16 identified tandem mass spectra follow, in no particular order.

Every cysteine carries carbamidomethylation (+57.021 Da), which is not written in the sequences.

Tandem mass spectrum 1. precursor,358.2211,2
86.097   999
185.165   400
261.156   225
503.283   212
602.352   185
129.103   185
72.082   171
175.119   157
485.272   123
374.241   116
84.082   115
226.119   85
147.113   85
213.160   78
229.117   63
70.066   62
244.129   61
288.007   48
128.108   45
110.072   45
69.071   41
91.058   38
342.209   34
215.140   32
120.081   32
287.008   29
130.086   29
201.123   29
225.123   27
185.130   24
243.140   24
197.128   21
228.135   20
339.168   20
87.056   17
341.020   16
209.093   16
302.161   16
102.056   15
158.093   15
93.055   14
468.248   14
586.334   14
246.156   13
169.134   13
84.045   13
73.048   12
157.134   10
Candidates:
#1 LVEAGVK (confidence 90%)
Chemical formula: C32H58N8O10
Theoretical neutral mass: 714.4276 Da
Matched intensity: 71%
From protein: 60S acidic ribosomal protein P0 (SMACR_00356, A0A8S8ZQ76)
Neutral mass: 714.428 Da
Peak labels: 147.113: y1, 374.241: y4, 503.283: y5, 602.352: y6, 213.160: b2, 129.103: y1-H2O, 130.086: y1-NH3, 485.272: y5-H2O, 243.140: y5-H2O²⁺, 185.165: a2, 201.123: int VE-CO, 228.135: int AGV, 229.117: int VE, 72.082: V immonium, 84.045: E-H2O immonium, 84.082: K-NH3 immonium, 86.097: L/I immonium, 102.056: E immonium

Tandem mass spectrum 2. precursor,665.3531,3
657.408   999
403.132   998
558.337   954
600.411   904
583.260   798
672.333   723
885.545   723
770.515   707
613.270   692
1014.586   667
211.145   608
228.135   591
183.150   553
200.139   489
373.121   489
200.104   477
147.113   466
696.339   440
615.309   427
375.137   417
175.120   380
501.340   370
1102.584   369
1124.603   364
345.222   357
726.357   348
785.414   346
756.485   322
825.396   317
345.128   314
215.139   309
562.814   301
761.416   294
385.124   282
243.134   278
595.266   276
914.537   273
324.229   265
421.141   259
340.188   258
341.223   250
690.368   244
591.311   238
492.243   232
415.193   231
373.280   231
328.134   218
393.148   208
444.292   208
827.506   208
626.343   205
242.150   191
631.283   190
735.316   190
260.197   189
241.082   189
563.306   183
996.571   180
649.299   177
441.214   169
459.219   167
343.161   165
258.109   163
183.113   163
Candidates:
#1 M(+15.99)YM(+15.99)PLIAQEDGIVQLIK (confidence 98%)
Chemical formula: C89H148N20O27S2
Theoretical neutral mass: 1993.0264 Da
Matched intensity: 21%
From protein: Biotin carboxylase (SMACR_09567, A0A8S8ZG96)
Neutral mass: 1993.037 Da
Peak labels: 147.113: y1, 260.197: y2, 373.280: y3, 501.340: y4, 600.411: y5, 770.515: y7, 885.545: y8, 1014.586: y9, 996.571: y9-H2O, 562.814: y10-H2O²⁺, 563.306: y10-NH3²⁺, 324.229: int PLI

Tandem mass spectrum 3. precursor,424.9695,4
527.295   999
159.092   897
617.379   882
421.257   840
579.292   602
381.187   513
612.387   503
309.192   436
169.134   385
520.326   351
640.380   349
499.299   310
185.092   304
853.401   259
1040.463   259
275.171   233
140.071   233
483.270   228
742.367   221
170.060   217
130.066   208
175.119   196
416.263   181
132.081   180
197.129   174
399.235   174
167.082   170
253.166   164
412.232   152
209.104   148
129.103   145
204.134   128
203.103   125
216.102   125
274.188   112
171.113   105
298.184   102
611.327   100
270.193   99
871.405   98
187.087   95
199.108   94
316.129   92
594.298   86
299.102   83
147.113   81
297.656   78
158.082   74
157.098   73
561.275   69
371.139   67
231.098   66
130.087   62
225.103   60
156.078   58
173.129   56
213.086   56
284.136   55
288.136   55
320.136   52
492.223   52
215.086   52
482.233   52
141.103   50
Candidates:
#1 LREQIWEMQAHAGK (confidence 99%)
Chemical formula: C74H117N23O21S
Theoretical neutral mass: 1695.8515 Da
Matched intensity: 42%
From protein: Uncharacterized protein (SMACR_05559, A0A8S8ZTV1)
Neutral mass: 1695.849 Da
Peak labels: 147.113: y1, 204.134: y2, 275.171: y3, 412.232: y4, 483.270: y5, 611.327: y6, 742.367: y7, 871.405: y8, 270.193: b2, 399.235: b3, 527.295: b4, 640.380: b5, 129.103: y1-H2O, 130.087: y1-NH3, 594.298: y6-NH3, 297.656: y6-NH3²⁺, 853.401: y8-H2O, 1040.463: y9-NH3, 253.166: b2-NH3, 499.299: a4, 612.387: a5, 159.092: W immonium

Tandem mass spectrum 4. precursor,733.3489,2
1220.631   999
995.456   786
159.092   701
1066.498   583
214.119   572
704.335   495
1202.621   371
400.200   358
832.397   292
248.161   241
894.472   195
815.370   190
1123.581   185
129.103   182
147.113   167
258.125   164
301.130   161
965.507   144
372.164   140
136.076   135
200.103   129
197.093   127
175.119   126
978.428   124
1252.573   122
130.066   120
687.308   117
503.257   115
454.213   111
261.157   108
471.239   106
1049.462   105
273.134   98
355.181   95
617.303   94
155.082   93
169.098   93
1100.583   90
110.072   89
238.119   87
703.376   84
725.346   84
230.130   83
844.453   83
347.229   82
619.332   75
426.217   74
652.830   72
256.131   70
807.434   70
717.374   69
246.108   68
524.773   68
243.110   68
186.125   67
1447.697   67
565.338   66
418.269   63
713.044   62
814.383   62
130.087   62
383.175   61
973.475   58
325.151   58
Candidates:
#1 VNWAYQSNNQNK (confidence 90%)
Chemical formula: C63H92N20O21
Theoretical neutral mass: 1464.6746 Da
Matched intensity: 59%
From protein: RRM domain-containing protein (SMACR_02147, A0A8S8ZV21)
Neutral mass: 1464.683 Da
Peak labels: 147.113: y1, 261.157: y2, 503.257: y4, 617.303: y5, 704.335: y6, 832.397: y7, 995.456: y8, 1066.498: y9, 1252.573: y10, 214.119: b2, 400.200: b3, 471.239: b4, 129.103: y1-H2O, 130.087: y1-NH3, 687.308: y6-NH3, 814.383: y7-H2O, 815.370: y7-NH3, 978.428: y8-NH3, 1049.462: y9-NH3, 197.093: b2-NH3, 383.175: b3-NH3, 454.213: b4-NH3, 186.125: a2, 230.130: int WA-CO, 243.110: int NQ, 258.125: int WA, 273.134: int NW-CO, 301.130: int NW, 136.076: Y immonium, 159.092: W immonium

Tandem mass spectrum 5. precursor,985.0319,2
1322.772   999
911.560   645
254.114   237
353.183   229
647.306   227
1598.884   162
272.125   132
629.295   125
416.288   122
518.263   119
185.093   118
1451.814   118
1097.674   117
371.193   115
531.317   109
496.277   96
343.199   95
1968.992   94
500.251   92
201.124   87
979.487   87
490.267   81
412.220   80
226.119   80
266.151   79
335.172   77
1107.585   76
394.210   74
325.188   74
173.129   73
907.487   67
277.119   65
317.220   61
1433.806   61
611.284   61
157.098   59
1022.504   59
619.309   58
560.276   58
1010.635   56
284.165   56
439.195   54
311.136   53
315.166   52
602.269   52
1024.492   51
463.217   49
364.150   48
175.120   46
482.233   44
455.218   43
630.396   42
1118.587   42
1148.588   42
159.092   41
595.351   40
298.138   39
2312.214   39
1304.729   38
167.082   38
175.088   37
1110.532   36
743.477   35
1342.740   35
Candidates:
#1 SPSVFEPQSVPALVDVGLK (confidence 99%)
Chemical formula: C90H145N21O28
Theoretical neutral mass: 1968.0568 Da
Matched intensity: 71%
From protein: Thiazole biosynthetic enzyme (SMACR_06409, A0A8S8ZIK3)
Neutral mass: 1968.049 Da
Peak labels: 317.220: y3, 416.288: y4, 531.317: y5, 911.560: y9, 1010.635: y10, 1322.772: y13, 1451.814: y14, 1598.884: y15, 185.093: b2, 272.125: b3, 371.193: b4, 518.263: b5, 647.306: b6, 1433.806: y14-H2O, 167.082: b2-H2O, 254.114: b3-H2O, 353.183: b4-H2O, 500.251: b5-H2O, 629.295: b6-H2O, 157.098: a2, 343.199: a4, 490.267: a5, 619.309: a6, 226.119: int PQ, 277.119: int FE, 315.166: int QSV, 412.220: int PQSV, 463.217: int SVFE, 496.277: int PALVD, 560.276: int PSVFE, 595.351: int PALVDV

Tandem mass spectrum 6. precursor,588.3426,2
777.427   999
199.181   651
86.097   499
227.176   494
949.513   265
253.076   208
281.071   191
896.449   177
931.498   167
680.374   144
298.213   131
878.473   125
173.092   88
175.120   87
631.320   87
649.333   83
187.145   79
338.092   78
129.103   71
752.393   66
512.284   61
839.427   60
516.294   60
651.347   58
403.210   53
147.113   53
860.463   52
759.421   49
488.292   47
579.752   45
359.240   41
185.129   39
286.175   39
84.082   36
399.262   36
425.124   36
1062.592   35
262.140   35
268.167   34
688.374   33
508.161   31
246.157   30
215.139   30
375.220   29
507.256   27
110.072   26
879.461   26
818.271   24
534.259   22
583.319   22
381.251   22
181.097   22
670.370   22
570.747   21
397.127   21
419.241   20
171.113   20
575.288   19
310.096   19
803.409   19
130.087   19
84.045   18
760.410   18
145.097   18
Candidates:
#1 ILATPPAHIDK (confidence 99%)
Chemical formula: C54H90N14O15
Theoretical neutral mass: 1174.6710 Da
Matched intensity: 72%
Neutral mass: 1174.671 Da
Peak labels: 147.113: y1, 262.140: y2, 512.284: y4, 583.319: y5, 680.374: y6, 777.427: y7, 878.473: y8, 949.513: y9, 1062.592: y10, 227.176: b2, 298.213: b3, 399.262: b4, 129.103: y1-H2O, 130.087: y1-NH3, 759.421: y7-H2O, 860.463: y8-H2O, 931.498: y9-H2O, 381.251: b4-H2O, 199.181: a2, 145.097: int AT-CO, 173.092: int AT, 185.129: int LA, 268.167: int LAT-H2O, 286.175: int LAT, 403.210: int PPAH, 419.241: int PAHI, 516.294: int PPAHI, 631.320: int PPAHID, 84.082: K-NH3 immonium, 86.097: L/I immonium, 110.072: H immonium

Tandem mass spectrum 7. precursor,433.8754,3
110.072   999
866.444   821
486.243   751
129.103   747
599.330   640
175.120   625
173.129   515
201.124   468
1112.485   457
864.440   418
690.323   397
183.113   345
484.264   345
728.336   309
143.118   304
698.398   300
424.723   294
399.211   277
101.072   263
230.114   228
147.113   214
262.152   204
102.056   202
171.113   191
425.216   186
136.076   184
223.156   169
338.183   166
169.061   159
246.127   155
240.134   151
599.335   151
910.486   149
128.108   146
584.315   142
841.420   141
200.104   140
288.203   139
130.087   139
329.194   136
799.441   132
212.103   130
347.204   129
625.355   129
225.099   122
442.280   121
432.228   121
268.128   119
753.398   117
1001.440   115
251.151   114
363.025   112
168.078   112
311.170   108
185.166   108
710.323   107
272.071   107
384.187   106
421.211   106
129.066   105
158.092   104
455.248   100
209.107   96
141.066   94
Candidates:
#1 VAQCIEDHATR (confidence 99%)
Chemical formula: C52H86N18O19S
Theoretical neutral mass: 1298.6037 Da
Matched intensity: 29%
From protein: non-specific serine/threonine protein kinase (SMACR_02237, A0A8S8ZFS3)
Neutral mass: 1298.604 Da
Peak labels: 175.120: y1, 347.204: y3, 484.264: y4, 728.336: y6, 841.420: y7, 421.211: y7²⁺, 1001.440: y8, 171.113: b2, 158.092: y1-NH3, 329.194: y3-H2O, 710.323: y6-H2O, 1112.485: y9-NH3, 143.118: a2, 101.072: Q immonium, 102.056: E immonium, 110.072: H immonium

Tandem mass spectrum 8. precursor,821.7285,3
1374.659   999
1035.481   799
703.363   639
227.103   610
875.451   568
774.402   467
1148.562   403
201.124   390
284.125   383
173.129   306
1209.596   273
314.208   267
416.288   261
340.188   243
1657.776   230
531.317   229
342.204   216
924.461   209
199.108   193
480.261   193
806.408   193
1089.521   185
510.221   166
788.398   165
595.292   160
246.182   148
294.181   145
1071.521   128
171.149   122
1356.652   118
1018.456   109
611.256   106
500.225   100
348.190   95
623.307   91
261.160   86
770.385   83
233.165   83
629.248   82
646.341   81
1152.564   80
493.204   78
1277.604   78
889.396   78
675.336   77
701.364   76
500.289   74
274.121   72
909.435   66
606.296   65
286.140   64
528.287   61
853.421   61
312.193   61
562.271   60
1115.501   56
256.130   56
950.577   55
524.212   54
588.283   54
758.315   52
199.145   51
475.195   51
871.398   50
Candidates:
#1 TVIFSGGGSPGEPEICTAGDDGLVK (confidence 99%)
Chemical formula: C105H167N27O39S
Theoretical neutral mass: 2462.1635 Da
Matched intensity: 75%
From protein: PRO11 (pro11, A0A8S8ZGG8)
Neutral mass: 2462.164 Da
Peak labels: 246.182: y2, 416.288: y4, 531.317: y5, 646.341: y6, 703.363: y7, 774.402: y8, 875.451: y9, 1035.481: y10, 1148.562: y11, 1277.604: y12, 1374.659: y13, 1657.776: y16, 201.124: b2, 314.208: b3, 806.408: b9, 1089.521: b12, 1018.456: y10-NH3, 1356.652: y13-H2O, 701.364: b8-H2O, 788.398: b9-H2O, 1071.521: b12-H2O, 173.129: a2, 199.108: int EP-CO, 227.103: int EP, 233.165: int IF-CO, 261.160: int IF, 274.121: int IC, 284.125: int PGE, 286.140: int DGL, 340.188: int PEI, 348.190: int IFS, 510.221: int PGEPE, 623.307: int PGEPEI

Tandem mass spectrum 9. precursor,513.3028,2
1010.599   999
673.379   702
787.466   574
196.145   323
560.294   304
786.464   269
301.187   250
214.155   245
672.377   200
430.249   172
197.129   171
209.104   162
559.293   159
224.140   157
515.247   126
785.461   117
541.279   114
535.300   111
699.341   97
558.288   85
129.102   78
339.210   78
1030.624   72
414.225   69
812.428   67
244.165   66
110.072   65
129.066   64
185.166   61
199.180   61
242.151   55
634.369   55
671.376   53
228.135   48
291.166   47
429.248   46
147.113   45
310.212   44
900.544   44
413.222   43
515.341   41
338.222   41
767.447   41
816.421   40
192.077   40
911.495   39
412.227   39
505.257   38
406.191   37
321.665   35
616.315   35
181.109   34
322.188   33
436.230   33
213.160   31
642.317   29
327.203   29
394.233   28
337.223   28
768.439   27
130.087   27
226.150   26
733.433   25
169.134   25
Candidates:
#1 QIILEQGPK (confidence 90%)
Chemical formula: C46H80N12O14
Theoretical neutral mass: 1024.5917 Da
Matched intensity: 16%
From protein: Pyruvate carboxylase (SMACR_05967, A0A8S8ZUM7)
Neutral mass: 1024.591 Da
Peak labels: 147.113: y1, 244.165: y2, 301.187: y3, 429.248: y4, 558.288: y5, 671.376: y6, 242.151: b2, 129.102: y1-H2O, 130.087: y1-NH3, 224.140: b2-H2O, 337.223: b3-H2O, 214.155: a2

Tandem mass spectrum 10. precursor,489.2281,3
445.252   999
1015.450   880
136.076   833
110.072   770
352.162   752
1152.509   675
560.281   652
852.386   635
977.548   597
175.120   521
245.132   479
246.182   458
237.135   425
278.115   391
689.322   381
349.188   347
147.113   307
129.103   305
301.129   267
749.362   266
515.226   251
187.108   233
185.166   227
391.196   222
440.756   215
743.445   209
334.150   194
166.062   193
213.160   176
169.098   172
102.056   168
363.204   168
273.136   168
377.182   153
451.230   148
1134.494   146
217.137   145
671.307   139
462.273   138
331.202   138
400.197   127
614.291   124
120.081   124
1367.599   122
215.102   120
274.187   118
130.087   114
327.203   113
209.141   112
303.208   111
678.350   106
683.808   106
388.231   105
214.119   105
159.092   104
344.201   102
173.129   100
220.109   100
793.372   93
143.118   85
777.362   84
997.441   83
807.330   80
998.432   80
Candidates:
#1 VDVHYYEDGNVR (confidence 99%)
Chemical formula: C64H92N18O22
Theoretical neutral mass: 1464.6634 Da
Matched intensity: 61%
From protein: F-actin-capping protein subunit alpha (SMACR_06334, A0A8S8ZZZ7)
Neutral mass: 1464.662 Da
Peak labels: 175.120: y1, 274.187: y2, 388.231: y3, 445.252: y4, 560.281: y5, 689.322: y6, 852.386: y7, 1015.450: y8, 1152.509: y9, 683.808: y11²⁺, 215.102: b2, 451.230: b4, 614.291: b5, 777.362: b6, 671.307: y6-H2O, 997.441: y8-H2O, 998.432: y8-NH3, 1134.494: y9-H2O, 187.108: a2, 749.362: a6, 209.141: int VH-CO, 214.119: int NV, 237.135: int VH, 273.136: int HY-CO, 301.129: int HY, 352.162: int DVH, 400.197: int VHY, 515.226: int DVHY, 102.056: E immonium, 110.072: H immonium, 136.076: Y immonium

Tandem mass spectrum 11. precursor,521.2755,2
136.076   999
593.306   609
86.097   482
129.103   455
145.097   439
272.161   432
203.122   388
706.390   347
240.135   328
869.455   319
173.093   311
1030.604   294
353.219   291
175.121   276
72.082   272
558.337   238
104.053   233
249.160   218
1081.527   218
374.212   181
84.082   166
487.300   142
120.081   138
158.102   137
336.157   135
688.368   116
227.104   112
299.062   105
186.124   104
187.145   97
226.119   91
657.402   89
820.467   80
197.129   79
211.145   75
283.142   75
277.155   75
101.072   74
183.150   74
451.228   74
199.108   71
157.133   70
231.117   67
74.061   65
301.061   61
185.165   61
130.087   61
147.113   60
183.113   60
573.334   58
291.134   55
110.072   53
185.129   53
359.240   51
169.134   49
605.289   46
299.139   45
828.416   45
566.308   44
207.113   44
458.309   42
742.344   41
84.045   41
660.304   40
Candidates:
#1 TAYLAAFER (confidence 98%)
Chemical formula: C48H72N12O14
Theoretical neutral mass: 1040.5291 Da
Matched intensity: 44%
From protein: Glycogen debranching enzyme (SMACR_01428, A0A8S8ZXT7)
Neutral mass: 1040.536 Da
Peak labels: 175.121: y1, 451.228: y3, 593.306: y5, 706.390: y6, 869.455: y7, 173.093: b2, 336.157: b3, 74.061: a1, 145.097: a2, 157.133: int LA-CO, 185.129: int LA, 249.160: int YL-CO, 277.155: int YL, 84.045: E-H2O immonium, 86.097: L/I immonium, 120.081: F immonium, 136.076: Y immonium

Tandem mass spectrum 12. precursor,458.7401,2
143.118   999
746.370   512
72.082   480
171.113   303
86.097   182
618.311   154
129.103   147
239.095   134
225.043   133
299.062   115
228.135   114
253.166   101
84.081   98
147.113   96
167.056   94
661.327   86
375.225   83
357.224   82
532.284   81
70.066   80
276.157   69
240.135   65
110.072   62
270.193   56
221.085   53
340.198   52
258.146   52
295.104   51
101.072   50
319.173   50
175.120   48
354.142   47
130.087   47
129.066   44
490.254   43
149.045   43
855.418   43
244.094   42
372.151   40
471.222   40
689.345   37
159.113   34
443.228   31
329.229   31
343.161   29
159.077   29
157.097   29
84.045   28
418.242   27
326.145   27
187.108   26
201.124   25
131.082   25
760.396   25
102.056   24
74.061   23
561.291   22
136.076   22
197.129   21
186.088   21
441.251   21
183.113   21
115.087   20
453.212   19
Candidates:
#1 AVGAGADVEK (confidence 99%)
Chemical formula: C38H65N11O15
Theoretical neutral mass: 915.4662 Da
Matched intensity: 62%
From protein: Large ribosomal subunit protein uL4 C-terminal domain-containing protein (SMACR_02606, A0A8S9A057)
Neutral mass: 915.466 Da
Peak labels: 147.113: y1, 276.157: y2, 375.225: y3, 490.254: y4, 561.291: y5, 618.311: y6, 689.345: y7, 746.370: y8, 171.113: b2, 228.135: b3, 129.103: y1-H2O, 130.087: y1-NH3, 258.146: y2-H2O, 143.118: a2, 101.072: int GA-CO, 129.066: int GA, 157.097: int VG, 186.088: int GAG, 244.094: int GAD, 343.161: int GADV, 72.082: V immonium, 84.045: E-H2O immonium, 84.081: K-NH3 immonium, 102.056: E immonium

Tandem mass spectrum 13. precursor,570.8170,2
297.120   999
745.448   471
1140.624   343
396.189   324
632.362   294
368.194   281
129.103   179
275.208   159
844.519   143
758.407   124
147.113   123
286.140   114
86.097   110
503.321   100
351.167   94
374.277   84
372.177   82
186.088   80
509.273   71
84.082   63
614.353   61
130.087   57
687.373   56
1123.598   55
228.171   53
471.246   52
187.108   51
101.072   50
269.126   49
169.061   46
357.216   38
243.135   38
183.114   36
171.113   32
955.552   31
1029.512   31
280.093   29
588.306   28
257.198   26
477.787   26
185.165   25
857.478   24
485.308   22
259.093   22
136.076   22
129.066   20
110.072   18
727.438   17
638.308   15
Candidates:
#1 (-17.03)-QGQVLEEVKK (confidence 99%)
Chemical formula: C50H85N13O17
Theoretical neutral mass: 1139.6186 Da
Matched intensity: 86%
From protein: 40S ribosomal protein S8 (SMACR_06264, A0A8S8ZEW7)
Neutral mass: 1139.619 Da
Peak labels: 147.113: y1, 275.208: y2, 374.277: y3, 503.321: y4, 632.362: y5, 745.448: y6, 844.519: y7, 169.061: b2, 297.120: b3, 396.189: b4, 509.273: b5, 129.103: y1-H2O, 130.087: y1-NH3, 257.198: y2-H2O, 485.308: y4-H2O, 614.353: y5-H2O, 727.438: y6-H2O, 955.552: y8-NH3, 477.787: y8-H2O²⁺, 280.093: b3-NH3, 269.126: a3, 368.194: a4, 1140.624: prec, 186.088: int GQ, 228.171: int VK, 243.135: int LE, 259.093: int EE, 357.216: int EVK, 372.177: int LEE, 471.246: int VLEE, 84.082: K-NH3 immonium, 86.097: L/I immonium, 101.072: Q immonium

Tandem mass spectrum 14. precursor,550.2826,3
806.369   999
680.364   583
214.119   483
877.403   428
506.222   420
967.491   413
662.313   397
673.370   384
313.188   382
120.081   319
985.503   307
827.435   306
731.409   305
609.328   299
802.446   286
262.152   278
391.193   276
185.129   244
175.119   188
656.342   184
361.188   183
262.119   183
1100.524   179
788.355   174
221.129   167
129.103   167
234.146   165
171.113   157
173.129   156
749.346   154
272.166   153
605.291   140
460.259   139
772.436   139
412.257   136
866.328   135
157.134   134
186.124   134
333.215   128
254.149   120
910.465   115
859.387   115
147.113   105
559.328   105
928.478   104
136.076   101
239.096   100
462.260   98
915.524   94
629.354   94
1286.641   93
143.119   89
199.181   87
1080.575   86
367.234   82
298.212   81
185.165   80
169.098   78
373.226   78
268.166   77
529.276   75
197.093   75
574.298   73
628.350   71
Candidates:
#1 VNVVFNVAGSGVDESR (confidence 99%)
Chemical formula: C70H113N21O25
Theoretical neutral mass: 1647.8216 Da
Matched intensity: 53%
From protein: BPL/LPL catalytic domain-containing protein (SMACR_00725, A0A8S9A2F1)
Neutral mass: 1647.826 Da
Peak labels: 175.119: y1, 262.152: y2, 391.193: y3, 506.222: y4, 605.291: y5, 662.313: y6, 749.346: y7, 806.369: y8, 877.403: y9, 214.119: b2, 313.188: b3, 412.257: b4, 559.328: b5, 673.370: b6, 772.436: b7, 788.355: y8-H2O, 859.387: y9-H2O, 197.093: b2-NH3, 656.342: b6-NH3, 186.124: a2, 143.119: int VA-CO, 171.113: int VA, 262.119: int FN, 361.188: int VFN, 460.259: int NVVF, 120.081: F immonium

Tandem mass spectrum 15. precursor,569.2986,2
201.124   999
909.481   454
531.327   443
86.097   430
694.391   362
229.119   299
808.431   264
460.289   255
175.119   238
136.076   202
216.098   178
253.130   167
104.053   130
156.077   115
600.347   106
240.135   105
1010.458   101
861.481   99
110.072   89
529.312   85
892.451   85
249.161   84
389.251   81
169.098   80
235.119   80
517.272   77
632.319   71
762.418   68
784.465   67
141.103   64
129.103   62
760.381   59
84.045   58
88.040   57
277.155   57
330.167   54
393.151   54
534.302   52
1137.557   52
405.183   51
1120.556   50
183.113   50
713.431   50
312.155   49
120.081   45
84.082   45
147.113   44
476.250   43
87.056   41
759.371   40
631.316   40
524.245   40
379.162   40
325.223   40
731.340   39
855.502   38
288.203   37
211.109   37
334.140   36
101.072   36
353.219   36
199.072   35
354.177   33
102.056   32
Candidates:
#1 DITNYAATIR (confidence 99%)
Chemical formula: C49H80N14O17
Theoretical neutral mass: 1136.5826 Da
Matched intensity: 63%
From protein: S-adenosyl-L-methionine-dependent methyltransferase (SMACR_09155, A0A8S8ZG61)
Neutral mass: 1136.583 Da
Peak labels: 175.119: y1, 288.203: y2, 389.251: y3, 460.289: y4, 531.327: y5, 694.391: y6, 808.431: y7, 909.481: y8, 229.119: b2, 330.167: b3, 892.451: y8-NH3, 211.109: b2-H2O, 312.155: b3-H2O, 731.340: b7-H2O, 88.040: a1, 201.124: a2, 216.098: int TN, 379.162: int TNY, 86.097: L/I immonium, 87.056: N immonium, 136.076: Y immonium

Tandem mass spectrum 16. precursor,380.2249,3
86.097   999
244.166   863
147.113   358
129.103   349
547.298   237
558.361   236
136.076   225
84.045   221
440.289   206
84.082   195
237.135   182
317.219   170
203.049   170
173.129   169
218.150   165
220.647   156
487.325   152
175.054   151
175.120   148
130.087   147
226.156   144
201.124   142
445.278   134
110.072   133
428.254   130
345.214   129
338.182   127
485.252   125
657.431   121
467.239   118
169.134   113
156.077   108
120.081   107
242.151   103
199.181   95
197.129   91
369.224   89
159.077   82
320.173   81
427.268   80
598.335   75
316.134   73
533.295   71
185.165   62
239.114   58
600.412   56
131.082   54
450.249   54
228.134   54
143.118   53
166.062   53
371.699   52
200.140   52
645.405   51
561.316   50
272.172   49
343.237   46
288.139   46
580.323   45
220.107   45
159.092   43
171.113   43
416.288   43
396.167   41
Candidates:
#1 VHTFLTPVPK (confidence 99%)
Chemical formula: C55H87N13O13
Theoretical neutral mass: 1137.6546 Da
Matched intensity: 52%
From protein: AMP-dependent synthetase/ligase domain-containing protein (SMACR_01764, A0A8S9A0U6)
Neutral mass: 1137.653 Da
Peak labels: 147.113: y1, 244.166: y2, 343.237: y3, 440.289: y4, 220.647: y4²⁺, 237.135: b2, 338.182: b3, 485.252: b4, 598.335: b5, 129.103: y1-H2O, 130.087: y1-NH3, 226.156: y2-H2O, 320.173: b3-H2O, 467.239: b4-H2O, 580.323: b5-H2O, 169.134: int PV-CO, 197.129: int PV, 239.114: int HT, 84.082: K-NH3 immonium, 86.097: L/I immonium, 110.072: H immonium, 120.081: F immonium

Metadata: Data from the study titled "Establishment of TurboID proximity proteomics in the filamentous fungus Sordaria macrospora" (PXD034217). Species sampled: Sordaria macrospora. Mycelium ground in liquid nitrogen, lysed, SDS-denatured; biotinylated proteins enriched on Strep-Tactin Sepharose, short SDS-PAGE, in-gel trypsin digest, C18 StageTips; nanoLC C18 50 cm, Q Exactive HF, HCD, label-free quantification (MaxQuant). Proteins were digested with trypsin. These spectra were measured on Q Exactive HF. Processing: isotope clusters collapsed and converted to charge 1; other peaks left as measured.